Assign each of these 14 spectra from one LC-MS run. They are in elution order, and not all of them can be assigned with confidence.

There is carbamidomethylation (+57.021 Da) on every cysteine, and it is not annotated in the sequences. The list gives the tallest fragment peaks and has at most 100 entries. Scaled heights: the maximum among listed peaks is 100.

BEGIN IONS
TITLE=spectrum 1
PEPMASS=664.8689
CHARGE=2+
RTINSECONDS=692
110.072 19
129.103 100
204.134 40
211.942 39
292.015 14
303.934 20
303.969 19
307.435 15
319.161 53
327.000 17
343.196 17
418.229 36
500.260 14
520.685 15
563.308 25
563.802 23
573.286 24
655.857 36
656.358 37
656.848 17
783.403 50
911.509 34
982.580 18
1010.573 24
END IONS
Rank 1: NRSNTPIKVDGK, probability 90%
Modifications: none; Neutral mass: 1327.723 Da; Order not fixed by the main ion series: N1-I7, G11-K12
Identified fragments:
- 204.134: y2
- 319.161: y3
- 418.229: y4
- 783.403: b7
- 911.509: b8
- 1010.573: b9
- 563.308: b10^2+
- 129.103: y1-H2O
- 982.580: a9
- 655.857: precursor-H2O^2+
- 656.358: precursor-NH3^2+
- 343.196: int. KVD

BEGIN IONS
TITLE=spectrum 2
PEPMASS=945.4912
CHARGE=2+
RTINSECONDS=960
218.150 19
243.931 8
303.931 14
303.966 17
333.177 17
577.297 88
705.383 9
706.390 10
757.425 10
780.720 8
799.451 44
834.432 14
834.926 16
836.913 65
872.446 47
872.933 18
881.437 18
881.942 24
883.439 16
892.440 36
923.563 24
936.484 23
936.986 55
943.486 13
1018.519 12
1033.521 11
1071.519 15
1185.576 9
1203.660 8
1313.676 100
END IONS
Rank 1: SEKERIEAQNKPFDAK, probability 90%
Modifications: none; Neutral mass: 1888.968 Da; Order not fixed by the main ion series: S1-E7, Q9-N10, P12-F13, A15-K16
Identified fragments:
- 218.150: y2
- 333.177: y3
- 577.297: y5
- 705.383: y6
- 1018.519: y9
- 872.446: b7
- 943.486: b8
- 1185.576: b10
- 1313.676: b11
- 836.913: b14^2+
- 936.484: precursor-H2O^2+
- 936.986: precursor-NH3^2+

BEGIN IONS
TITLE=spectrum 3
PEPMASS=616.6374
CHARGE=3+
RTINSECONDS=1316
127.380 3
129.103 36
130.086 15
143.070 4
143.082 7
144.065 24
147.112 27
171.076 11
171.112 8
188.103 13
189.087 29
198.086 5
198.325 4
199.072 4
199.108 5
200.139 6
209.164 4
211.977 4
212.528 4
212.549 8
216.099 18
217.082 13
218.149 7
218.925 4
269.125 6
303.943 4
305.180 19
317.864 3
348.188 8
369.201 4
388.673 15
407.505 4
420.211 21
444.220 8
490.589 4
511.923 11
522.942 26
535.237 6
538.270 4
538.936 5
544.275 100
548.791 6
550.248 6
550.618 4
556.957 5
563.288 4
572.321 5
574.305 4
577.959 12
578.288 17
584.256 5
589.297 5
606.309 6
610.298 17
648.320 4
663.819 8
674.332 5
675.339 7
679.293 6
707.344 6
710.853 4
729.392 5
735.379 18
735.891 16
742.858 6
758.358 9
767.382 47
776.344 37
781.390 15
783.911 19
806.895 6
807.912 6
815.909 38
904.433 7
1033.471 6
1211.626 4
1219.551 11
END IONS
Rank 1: NTATIKWEKPESDGGSK, probability 90%
Modifications: none; Neutral mass: 1846.890 Da; Order not fixed by the main ion series: N1-T2, T4-I5, S12-D13, G14-S16
Identified fragments:
- 147.112: y1
- 348.188: y4
- 550.248: y6
- 679.293: y7
- 776.344: y8
- 388.673: y8^2+
- 904.433: y9
- 1033.471: y10
- 1219.551: y11
- 674.332: y12^2+
- 781.390: y14^2+
- 216.099: b2
- 129.103: y1-H2O
- 130.086: y1-NH3
- 807.912: y15-H2O^2+
- 198.086: b2-H2O
- 199.072: b2-NH3
- 269.125: b3-H2O
- 188.103: a2
- 444.220: int. KWE
- 572.321: int. KWEK
Probably mixed in: DTPPKREEM[+15.9949]VLDDSAK, 3+, precursor 616.30. Ions: b2 217.082, y2 218.149, y3 305.180, y4 420.211, y5 535.237, y6 648.320

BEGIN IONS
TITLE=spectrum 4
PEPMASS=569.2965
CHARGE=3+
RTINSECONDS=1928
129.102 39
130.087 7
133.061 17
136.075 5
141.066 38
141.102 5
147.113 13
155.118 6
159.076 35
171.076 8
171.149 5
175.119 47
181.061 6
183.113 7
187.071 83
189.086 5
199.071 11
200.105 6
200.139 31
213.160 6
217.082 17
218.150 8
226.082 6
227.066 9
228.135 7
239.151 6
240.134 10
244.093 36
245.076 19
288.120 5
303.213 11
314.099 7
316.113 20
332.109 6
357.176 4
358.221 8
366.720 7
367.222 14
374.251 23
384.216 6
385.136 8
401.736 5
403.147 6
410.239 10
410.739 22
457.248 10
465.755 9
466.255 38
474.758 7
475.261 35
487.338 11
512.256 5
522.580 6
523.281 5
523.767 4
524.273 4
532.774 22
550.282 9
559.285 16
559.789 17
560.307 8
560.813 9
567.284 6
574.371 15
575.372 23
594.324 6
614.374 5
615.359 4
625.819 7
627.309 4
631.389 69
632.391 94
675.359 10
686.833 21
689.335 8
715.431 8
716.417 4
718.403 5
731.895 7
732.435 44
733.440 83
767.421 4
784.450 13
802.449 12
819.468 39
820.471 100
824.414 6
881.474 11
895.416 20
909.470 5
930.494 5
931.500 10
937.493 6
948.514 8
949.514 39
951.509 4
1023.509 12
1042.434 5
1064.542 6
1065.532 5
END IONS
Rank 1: DQIVVQKGDEAGGYVK, probability 90%
Modifications: none; Neutral mass: 1704.868 Da; Order not fixed by the main ion series: D1-Q2, V5-Q6, G8-E10, G12-V15
Identified fragments:
- 147.113: y1
- 523.281: y5
- 594.324: y6
- 895.416: y9
- 1023.509: y10
- 512.256: y10^2+
- 625.819: y12^2+
- 675.359: y13^2+
- 731.895: y14^2+
- 244.093: b2
- 357.176: b3
- 129.102: y1-H2O
- 130.087: y1-NH3
- 567.284: y11-H2O^2+
- 226.082: b2-H2O
- 227.066: b2-NH3
- 136.075: imm. Y

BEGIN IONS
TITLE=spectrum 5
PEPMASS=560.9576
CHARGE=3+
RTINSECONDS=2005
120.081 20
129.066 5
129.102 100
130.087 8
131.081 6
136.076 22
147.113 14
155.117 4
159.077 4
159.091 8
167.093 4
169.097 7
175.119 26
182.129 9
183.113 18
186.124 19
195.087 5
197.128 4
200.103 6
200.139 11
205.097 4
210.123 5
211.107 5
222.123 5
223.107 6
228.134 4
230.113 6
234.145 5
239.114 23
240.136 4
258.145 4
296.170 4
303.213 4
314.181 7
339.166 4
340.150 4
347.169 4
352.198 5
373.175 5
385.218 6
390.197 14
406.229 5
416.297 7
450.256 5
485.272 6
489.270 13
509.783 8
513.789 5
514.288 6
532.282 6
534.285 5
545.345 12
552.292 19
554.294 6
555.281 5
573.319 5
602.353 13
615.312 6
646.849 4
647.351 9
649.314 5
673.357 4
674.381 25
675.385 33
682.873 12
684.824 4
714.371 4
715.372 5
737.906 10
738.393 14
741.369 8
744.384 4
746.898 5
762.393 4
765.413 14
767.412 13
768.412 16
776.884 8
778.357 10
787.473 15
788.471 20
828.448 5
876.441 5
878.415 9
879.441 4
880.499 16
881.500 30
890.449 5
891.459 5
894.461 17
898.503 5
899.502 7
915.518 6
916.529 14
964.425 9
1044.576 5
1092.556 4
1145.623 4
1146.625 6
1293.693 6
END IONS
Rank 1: KALFEKWEQDTASK, probability 99%
Modifications: none; Neutral mass: 1679.851 Da; Order not fixed by the main ion series: F4-W7, Q9-D10, T11-A12
Identified fragments:
- 147.113: y1
- 234.145: y2
- 406.229: y4
- 649.314: y6
- 778.357: y7
- 684.824: y11^2+
- 741.369: y12^2+
- 776.884: y13^2+
- 200.139: b2
- 129.102: y1-H2O
- 130.087: y1-NH3
- 182.129: b2-H2O
- 183.113: b2-NH3
- 555.281: precursor-NH3^3+
- 120.081: imm. F
- 159.091: imm. W
Probably mixed in: QVEYLVNEK, 2+, precursor 561.30. Ions: b2 228.134, y3 390.197, y5 602.353, y6 765.413, y7 894.461

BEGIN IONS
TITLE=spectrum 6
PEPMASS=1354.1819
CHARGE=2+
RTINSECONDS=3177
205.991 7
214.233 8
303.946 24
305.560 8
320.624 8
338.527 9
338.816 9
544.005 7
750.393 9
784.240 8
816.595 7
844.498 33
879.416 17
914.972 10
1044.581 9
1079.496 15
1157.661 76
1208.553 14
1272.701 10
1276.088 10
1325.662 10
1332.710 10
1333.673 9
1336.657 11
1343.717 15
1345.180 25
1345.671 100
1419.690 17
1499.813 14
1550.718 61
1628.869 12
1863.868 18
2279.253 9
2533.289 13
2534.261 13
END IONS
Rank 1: IQHELEEAEERADIAESQVNKLR, probability 45%; or LQHELEEAEERADIAESQVNKLR, probability 45%
Neutral mass: 2706.349 Da
Identified fragments (top candidate):
- 844.498: y7
- 1044.581: y9
- 1157.661: y10
- 1272.701: y11
- 1343.717: y12
- 1499.813: y13
- 1628.869: y14
- 914.972: y16^2+
- 750.393: b6
- 879.416: b7
- 1079.496: b9
- 1208.553: b10
- 1550.718: b13
- 1863.868: b16
- 2533.289: b22
- 1345.180: precursor-H2O^2+
- 1345.671: precursor-NH3^2+

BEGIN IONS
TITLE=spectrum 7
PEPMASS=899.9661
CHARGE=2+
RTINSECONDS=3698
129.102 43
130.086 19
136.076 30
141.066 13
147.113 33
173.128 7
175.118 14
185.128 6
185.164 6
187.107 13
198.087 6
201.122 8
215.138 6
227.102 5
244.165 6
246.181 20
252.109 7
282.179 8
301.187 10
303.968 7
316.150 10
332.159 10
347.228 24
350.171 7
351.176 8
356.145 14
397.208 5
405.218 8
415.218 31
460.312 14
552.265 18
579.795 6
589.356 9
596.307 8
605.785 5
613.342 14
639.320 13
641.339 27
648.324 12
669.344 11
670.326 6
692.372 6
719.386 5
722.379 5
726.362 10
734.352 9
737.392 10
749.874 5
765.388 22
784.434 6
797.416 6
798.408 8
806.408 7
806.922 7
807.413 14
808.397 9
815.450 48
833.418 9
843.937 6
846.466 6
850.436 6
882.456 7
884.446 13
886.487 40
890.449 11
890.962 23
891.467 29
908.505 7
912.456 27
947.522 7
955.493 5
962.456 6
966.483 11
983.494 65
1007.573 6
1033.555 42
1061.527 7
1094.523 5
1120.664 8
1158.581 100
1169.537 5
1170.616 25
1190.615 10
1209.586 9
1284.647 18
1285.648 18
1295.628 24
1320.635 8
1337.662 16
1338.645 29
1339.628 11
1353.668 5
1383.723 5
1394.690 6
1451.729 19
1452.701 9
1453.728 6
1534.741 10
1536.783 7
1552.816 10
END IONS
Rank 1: LAYGVHPVEVAEEVMR, probability 90%
Modifications: none; Neutral mass: 1797.918 Da; Order not fixed by the main ion series: L1-A2, A11-E13, V14-M15
Identified fragments:
- 175.118: y1
- 734.352: y6
- 833.418: y7
- 962.456: y8
- 1061.527: y9
- 1158.581: y10
- 579.795: y10^2+
- 1295.628: y11
- 648.324: y11^2+
- 1451.729: y13
- 726.362: y13^2+
- 185.128: b2
- 405.218: b4
- 641.339: b6
- 1394.690: b13
- 639.320: y11-H2O^2+
- 613.342: a6
- 890.962: precursor-H2O^2+
- 136.076: imm. Y
- 891.467: precursor-H2O^2+ iso1
Probably mixed in: VSLDVNHFAPEELTVK, 2+, precursor 899.47. Ions: y1 147.113, b2 187.107, y2 246.181, y3 347.228, b4 415.218, y4 460.312, y5 589.356, b7 765.388, y7 815.450, y8 886.487, b8 912.456, b9 983.494, y9 1033.555, y10 1170.616, b11 1209.586, y12 1383.723

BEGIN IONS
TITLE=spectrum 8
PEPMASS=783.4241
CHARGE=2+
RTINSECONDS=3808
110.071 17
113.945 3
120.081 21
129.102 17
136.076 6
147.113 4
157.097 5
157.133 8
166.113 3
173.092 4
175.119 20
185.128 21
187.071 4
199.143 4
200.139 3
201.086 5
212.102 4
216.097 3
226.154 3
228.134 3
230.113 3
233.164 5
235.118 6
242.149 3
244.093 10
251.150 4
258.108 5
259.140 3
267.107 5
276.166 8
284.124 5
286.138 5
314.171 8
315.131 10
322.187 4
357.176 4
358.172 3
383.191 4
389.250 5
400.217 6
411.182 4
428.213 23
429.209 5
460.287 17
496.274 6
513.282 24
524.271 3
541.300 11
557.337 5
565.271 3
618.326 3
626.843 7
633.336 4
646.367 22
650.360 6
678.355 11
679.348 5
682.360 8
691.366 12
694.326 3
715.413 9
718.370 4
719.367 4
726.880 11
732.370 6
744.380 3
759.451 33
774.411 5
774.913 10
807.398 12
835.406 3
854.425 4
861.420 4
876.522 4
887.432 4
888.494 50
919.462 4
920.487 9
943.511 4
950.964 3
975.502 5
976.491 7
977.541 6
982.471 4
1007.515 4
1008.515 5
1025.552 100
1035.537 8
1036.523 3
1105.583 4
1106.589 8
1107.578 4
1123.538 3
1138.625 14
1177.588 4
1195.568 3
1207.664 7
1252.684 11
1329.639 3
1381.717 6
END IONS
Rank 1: LAENIHELWALTR, probability 99%
Modifications: none; Neutral mass: 1564.834 Da; Order not fixed by the main ion series: none
Identified fragments:
- 175.119: y1
- 276.166: y2
- 389.250: y3
- 460.287: y4
- 646.367: y5
- 759.451: y6
- 888.494: y7
- 1025.552: y8
- 513.282: y8^2+
- 1138.625: y9
- 1252.684: y10
- 626.843: y10^2+
- 1381.717: y11
- 691.366: y11^2+
- 726.880: y12^2+
- 185.128: b2
- 314.171: b3
- 428.213: b4
- 541.300: b5
- 678.355: b6
- 807.398: b7
- 920.487: b8
- 1177.588: b10
- 259.140: y2-NH3
- 1008.515: y8-NH3
- 618.326: y10-NH3^2+
- 682.360: y11-H2O^2+
- 718.370: y12-NH3^2+
- 411.182: b4-NH3
- 524.271: b5-NH3
- 157.133: a2
- 400.217: a4
- 650.360: a6
- 774.411: precursor-H2O^2+
- 774.913: precursor-NH3^2+
- 173.092: int. AE-CO
- 200.139: int. NI-CO
- 201.086: int. AE
- 216.097: int. EN-CO
- 228.134: int. NI
- 244.093: int. EN
- 251.150: int. IH
- 267.107: int. HE
- 315.131: int. AEN
- 357.176: int. ENI
- 429.209: int. ELW
- 110.071: imm. H

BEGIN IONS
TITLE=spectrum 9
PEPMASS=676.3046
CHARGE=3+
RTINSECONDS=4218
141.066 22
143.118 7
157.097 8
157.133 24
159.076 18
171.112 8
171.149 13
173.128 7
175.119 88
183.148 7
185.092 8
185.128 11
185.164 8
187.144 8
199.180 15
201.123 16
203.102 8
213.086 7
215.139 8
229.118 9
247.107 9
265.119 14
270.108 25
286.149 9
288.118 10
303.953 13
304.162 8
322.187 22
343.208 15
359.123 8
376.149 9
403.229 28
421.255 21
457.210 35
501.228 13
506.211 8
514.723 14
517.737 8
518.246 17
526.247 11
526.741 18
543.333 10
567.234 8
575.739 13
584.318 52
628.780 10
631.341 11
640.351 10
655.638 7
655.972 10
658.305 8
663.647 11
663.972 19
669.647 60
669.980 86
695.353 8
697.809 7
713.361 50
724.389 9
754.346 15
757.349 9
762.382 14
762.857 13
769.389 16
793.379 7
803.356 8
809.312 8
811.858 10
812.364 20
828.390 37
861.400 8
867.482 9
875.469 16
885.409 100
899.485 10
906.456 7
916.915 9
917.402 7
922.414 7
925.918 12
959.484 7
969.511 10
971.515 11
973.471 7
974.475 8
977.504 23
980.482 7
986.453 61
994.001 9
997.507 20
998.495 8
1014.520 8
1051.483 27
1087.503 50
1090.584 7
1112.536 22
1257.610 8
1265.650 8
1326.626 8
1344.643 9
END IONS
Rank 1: GTEYTMSGLTTGDEYVFR, probability 99%
Modifications: none; Neutral mass: 2025.892 Da; Order not fixed by the main ion series: G1-T2, Y4-M6, G8-L9
Identified fragments:
- 175.119: y1
- 322.187: y2
- 421.255: y3
- 584.318: y4
- 713.361: y5
- 828.390: y6
- 885.409: y7
- 986.453: y8
- 1087.503: y9
- 1257.610: y11
- 1344.643: y12
- 159.076: b2
- 288.118: b3
- 695.353: y5-H2O
- 1326.626: y12-H2O
- 861.400: y15-H2O^2+
- 925.918: y16-H2O^2+
- 141.066: b2-H2O
- 270.108: b3-H2O
- 809.312: b8-H2O

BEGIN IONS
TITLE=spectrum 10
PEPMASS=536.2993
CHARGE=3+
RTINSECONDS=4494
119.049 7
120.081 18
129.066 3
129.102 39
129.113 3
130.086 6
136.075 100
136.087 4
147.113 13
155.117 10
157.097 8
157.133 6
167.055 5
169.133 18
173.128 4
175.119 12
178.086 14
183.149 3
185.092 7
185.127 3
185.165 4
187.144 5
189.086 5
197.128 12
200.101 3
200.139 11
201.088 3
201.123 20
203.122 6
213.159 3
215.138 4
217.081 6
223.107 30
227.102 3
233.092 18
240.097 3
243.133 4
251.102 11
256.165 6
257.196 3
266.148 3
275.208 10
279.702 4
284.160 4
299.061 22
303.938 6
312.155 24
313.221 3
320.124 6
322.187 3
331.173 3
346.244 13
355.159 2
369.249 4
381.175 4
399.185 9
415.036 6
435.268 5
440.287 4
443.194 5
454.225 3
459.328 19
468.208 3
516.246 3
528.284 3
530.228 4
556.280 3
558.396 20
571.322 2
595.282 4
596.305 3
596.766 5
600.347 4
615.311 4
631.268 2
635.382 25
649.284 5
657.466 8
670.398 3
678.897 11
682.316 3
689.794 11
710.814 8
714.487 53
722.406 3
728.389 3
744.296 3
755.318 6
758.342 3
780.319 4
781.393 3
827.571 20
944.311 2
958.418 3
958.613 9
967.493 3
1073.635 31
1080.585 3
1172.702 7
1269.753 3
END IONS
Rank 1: YSSPVDMLGVVLAKK, probability 99%
Modifications: none; Neutral mass: 1605.876 Da; Order not fixed by the main ion series: none
Identified fragments:
- 147.113: y1
- 275.208: y2
- 346.244: y3
- 459.328: y4
- 558.396: y5
- 279.702: y5^2+
- 657.466: y6
- 714.487: y7
- 827.571: y8
- 958.613: y9
- 1073.635: y10
- 1172.702: y11
- 1269.753: y12
- 635.382: y12^2+
- 678.897: y13^2+
- 722.406: y14^2+
- 251.102: b2
- 649.284: b6
- 780.319: b7
- 129.102: y1-H2O
- 130.086: y1-NH3
- 257.196: y2-H2O
- 233.092: b2-H2O
- 320.124: b3-H2O
- 516.246: b5-H2O
- 631.268: b6-H2O
- 223.107: a2
- 157.097: int. GV
- 157.133: int. LA-CO
- 169.133: int. PV-CO
- 185.092: int. SP
- 185.127: int. LA
- 185.165: int. VL-CO
- 197.128: int. PV
- 200.139: int. AK
- 213.159: int. VL
- 256.165: int. GVV
- 266.148: int. SPV-H2O
- 284.160: int. SPV
- 312.155: int. PVD
- 313.221: int. LAK
- 369.249: int. LGVV
- 399.185: int. SPVD
- 443.194: int. PVDM
- 556.280: int. PVDML
- 136.075: imm. Y

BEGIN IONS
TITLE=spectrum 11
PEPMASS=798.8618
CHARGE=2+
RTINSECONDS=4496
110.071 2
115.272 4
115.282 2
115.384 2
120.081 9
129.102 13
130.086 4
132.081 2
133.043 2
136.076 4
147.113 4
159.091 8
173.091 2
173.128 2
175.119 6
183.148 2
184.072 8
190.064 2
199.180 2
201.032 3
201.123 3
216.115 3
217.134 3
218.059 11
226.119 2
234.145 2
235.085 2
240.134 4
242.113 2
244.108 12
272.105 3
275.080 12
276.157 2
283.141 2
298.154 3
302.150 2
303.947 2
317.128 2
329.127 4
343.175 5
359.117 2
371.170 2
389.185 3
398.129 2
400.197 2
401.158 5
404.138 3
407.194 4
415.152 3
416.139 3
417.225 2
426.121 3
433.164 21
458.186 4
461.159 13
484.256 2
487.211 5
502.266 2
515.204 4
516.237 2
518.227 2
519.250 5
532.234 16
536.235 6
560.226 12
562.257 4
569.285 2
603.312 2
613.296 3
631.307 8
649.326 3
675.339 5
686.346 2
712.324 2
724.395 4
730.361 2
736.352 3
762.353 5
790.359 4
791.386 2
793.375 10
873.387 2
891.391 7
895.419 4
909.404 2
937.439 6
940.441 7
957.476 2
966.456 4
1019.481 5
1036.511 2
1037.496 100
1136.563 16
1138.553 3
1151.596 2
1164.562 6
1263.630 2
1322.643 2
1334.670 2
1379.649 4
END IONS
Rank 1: GCGWVPFGSLEMEK, probability 99%
Modifications: only the fixed ones; Neutral mass: 1595.709 Da; Order not fixed by the main ion series: G1-C2
Identified fragments:
- 147.113: y1
- 276.157: y2
- 407.194: y3
- 536.235: y4
- 649.326: y5
- 736.352: y6
- 793.375: y7
- 940.441: y8
- 1037.496: y9
- 519.250: y9^2+
- 1136.563: y10
- 1322.643: y11
- 1379.649: y12
- 218.059: b2
- 275.080: b3
- 461.159: b4
- 560.226: b5
- 129.102: y1-H2O
- 130.086: y1-NH3
- 389.185: y3-H2O
- 518.227: y4-H2O
- 631.307: y5-H2O
- 1019.481: y9-H2O
- 190.064: a2
- 433.164: a4
- 532.234: a5
- 173.128: int. SL-CO
- 201.123: int. SL
- 244.108: int. GW
- 302.150: int. PFG
- 343.175: int. GWV
- 404.138: int. CGW
- 502.266: int. PFGSL
- 120.081: imm. F
- 133.043: imm. C(cam)
- 159.091: imm. W

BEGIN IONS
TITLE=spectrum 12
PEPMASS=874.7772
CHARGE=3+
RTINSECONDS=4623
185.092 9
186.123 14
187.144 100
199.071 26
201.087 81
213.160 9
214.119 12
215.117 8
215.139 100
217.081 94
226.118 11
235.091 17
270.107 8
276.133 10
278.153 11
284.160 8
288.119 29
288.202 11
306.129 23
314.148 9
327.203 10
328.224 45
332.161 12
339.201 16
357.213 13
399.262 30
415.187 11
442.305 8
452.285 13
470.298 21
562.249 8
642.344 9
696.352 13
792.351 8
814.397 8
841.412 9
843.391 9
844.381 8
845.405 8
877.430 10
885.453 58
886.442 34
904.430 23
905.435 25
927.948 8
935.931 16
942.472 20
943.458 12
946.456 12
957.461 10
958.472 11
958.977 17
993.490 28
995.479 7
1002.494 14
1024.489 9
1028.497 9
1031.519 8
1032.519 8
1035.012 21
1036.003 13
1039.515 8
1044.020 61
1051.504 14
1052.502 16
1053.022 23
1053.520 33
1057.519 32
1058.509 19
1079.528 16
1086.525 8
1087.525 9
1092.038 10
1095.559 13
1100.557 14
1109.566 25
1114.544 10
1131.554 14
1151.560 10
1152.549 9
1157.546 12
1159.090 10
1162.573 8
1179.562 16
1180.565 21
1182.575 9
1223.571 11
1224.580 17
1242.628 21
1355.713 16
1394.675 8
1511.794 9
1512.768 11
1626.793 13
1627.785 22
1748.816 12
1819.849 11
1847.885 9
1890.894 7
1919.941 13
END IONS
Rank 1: TLLAAGDKDGDGKIGVEEFSTLVAES, probability 99%
Modifications: none; Neutral mass: 2621.310 Da; Order not fixed by the main ion series: T1-L2, G6-D7, K8-D9, G15-V16, E17-F19, E25-S26
Identified fragments:
- 235.091: y2
- 306.129: y3
- 215.139: b2
- 328.224: b3
- 399.262: b4
- 470.298: b5
- 642.344: b7
- 885.453: b9
- 942.472: b10
- 1057.519: b11
- 1114.544: b12
- 1242.628: b13
- 1355.713: b14
- 1511.794: b16
- 958.977: b19^2+
- 1002.494: b20^2+
- 1053.022: b21^2+
- 1109.566: b22^2+
- 1159.090: b23^2+
- 217.081: y2-H2O
- 288.119: y3-H2O
- 452.285: b5-H2O
- 1039.515: b11-H2O
- 993.490: b20-H2O^2+
- 1044.020: b21-H2O^2+
- 1100.557: b22-H2O^2+
- 187.144: a2
- 442.305: a5
- 186.123: int. GK
- 201.087: int. AE
- 213.160: int. LV
- 1053.520: b21^2+ iso1

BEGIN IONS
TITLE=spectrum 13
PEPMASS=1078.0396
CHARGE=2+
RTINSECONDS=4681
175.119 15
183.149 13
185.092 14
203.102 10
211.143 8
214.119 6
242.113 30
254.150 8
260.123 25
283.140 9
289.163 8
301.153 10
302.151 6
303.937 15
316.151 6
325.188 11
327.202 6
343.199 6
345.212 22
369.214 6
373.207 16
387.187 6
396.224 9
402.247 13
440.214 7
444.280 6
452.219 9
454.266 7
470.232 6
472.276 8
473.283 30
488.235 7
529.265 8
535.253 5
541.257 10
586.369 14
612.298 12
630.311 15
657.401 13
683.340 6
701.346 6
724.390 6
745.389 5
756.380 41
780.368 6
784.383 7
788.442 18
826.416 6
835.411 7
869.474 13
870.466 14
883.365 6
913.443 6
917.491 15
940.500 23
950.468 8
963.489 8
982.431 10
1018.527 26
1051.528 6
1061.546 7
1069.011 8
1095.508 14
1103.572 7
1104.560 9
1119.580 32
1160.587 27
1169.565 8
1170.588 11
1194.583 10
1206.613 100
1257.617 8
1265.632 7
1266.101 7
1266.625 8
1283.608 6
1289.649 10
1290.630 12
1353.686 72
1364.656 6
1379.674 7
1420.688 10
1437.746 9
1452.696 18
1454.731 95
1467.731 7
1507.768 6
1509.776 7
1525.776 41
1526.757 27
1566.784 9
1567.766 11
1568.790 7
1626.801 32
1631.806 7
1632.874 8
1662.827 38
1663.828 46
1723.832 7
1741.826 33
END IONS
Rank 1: AAASLDTATFSTTEMALALNR, probability 99%
Modifications: none; Neutral mass: 2154.065 Da; Order not fixed by the main ion series: none
Identified fragments:
- 175.119: y1
- 289.163: y2
- 402.247: y3
- 473.283: y4
- 586.369: y5
- 657.401: y6
- 788.442: y7
- 917.491: y8
- 1018.527: y9
- 1119.580: y10
- 1206.613: y11
- 1353.686: y12
- 1454.731: y13
- 1525.776: y14
- 1626.801: y15
- 1741.826: y16
- 214.119: b3
- 301.153: b4
- 529.265: b6
- 630.311: b7
- 701.346: b8
- 1507.768: y14-H2O
- 1723.832: y16-H2O
- 283.140: b4-H2O
- 396.224: b5-H2O
- 612.298: b7-H2O
- 683.340: b8-H2O
- 784.383: b9-H2O
- 185.092: int. TT-H2O
- 203.102: int. TT
- 316.151: int. SLD
- 343.199: int. AASL
- 387.187: int. ASLD

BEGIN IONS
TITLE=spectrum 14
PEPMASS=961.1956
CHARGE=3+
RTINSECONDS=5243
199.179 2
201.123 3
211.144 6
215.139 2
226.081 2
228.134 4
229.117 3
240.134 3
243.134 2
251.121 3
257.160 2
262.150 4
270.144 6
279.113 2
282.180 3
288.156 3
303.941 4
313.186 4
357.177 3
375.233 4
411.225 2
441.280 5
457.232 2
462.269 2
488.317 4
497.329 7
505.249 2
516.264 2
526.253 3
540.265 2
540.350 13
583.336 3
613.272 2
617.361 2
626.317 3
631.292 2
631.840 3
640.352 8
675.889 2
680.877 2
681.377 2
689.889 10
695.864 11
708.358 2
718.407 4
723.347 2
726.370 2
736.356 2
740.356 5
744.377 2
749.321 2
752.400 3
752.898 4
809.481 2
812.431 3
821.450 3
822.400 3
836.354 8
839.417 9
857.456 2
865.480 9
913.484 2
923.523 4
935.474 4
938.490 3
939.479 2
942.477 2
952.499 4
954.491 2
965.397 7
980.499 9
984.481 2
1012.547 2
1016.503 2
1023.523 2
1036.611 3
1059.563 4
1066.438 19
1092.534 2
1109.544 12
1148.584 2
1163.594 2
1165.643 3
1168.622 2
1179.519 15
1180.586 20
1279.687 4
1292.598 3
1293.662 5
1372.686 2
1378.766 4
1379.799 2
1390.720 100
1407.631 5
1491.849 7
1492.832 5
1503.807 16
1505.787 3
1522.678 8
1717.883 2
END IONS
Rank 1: LAQKVPTANLENVLPLAEDFTEILSR, probability 99%
Modifications: none; Neutral mass: 2880.565 Da; Order not fixed by the main ion series: L1-Q3, P6-A8, S25-R26
Identified fragments:
- 262.150: y2
- 375.233: y3
- 488.317: y4
- 617.361: y5
- 718.407: y6
- 865.480: y7
- 980.499: y8
- 1109.544: y9
- 1180.586: y10
- 1293.662: y11
- 1390.720: y12
- 695.864: y12^2+
- 1503.807: y13
- 752.400: y13^2+
- 313.186: b3
- 441.280: b4
- 540.350: b5
- 809.481: b8
- 923.523: b9
- 462.269: b9^2+
- 1036.611: b10
- 1165.643: b11
- 583.336: b11^2+
- 1279.687: b12
- 640.352: b12^2+
- 1378.766: b13
- 689.889: b13^2+
- 1491.849: b14
- 1092.534: y9-NH3
- 1372.686: y12-H2O
- 631.840: b12-NH3^2+
- 680.877: b13-H2O^2+
- 681.377: b13-NH3^2+
- 201.123: int. LS
- 211.144: int. LP
- 215.139: int. LE-CO
- 228.134: int. NL
- 243.134: int. LE
- 257.160: int. QK
- 270.144: int. PTA
- 282.180: int. PLA
- 357.177: int. NLE
- 411.225: int. PLAE
- 526.253: int. PLAED
- 626.317: int. PTANLE
- 752.898: y13^2+ iso1

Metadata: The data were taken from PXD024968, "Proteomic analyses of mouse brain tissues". Derived from Mus musculus. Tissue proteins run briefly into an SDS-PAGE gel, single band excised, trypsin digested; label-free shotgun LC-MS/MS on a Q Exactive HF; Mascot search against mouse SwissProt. The digestion used trypsin. Spectra were acquired by HCD fragmentation; the instrument was Q Exactive HF.